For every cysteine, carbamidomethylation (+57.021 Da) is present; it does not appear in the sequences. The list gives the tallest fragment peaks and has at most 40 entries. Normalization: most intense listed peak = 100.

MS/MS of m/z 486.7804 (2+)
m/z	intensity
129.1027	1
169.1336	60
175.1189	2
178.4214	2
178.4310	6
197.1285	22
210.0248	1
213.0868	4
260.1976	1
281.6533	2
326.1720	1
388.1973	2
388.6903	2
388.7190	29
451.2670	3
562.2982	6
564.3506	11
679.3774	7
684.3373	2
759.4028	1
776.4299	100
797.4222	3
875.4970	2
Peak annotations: 175.1189 (y1); 451.2670 (y3); 564.3506 (y4); 679.3774 (y5); 776.4299 (y6); 388.7190 (y6++); 875.4970 (y7); 197.1285 (b2); 759.4028 (y6-NH3); 169.1336 (a2); 213.0868 (internal PD); 326.1720 (internal PDI)
Matches:
#1 PVPDIYLR (prob. 99%)
Mass error: +2.3 ppm
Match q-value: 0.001
Protein: Apolipoprotein B-100 (APOB, P04114)
Organism: Homo sapiens
Neutral mass: 971.546 Da
Cleavage: one end was not made by the enzyme

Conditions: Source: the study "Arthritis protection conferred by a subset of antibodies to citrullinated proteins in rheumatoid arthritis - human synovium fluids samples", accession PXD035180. Biological source: Homo sapiens. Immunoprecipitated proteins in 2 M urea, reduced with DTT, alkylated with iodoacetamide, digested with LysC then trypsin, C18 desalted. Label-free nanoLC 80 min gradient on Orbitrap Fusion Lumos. Sample conditions: material: synovial fluid, immunoprecipitated; clinical group: rheumatoid arthritis. Digestion was done with trypsin. MS instrument: Orbitrap Fusion Lumos | fragmentation: HCD.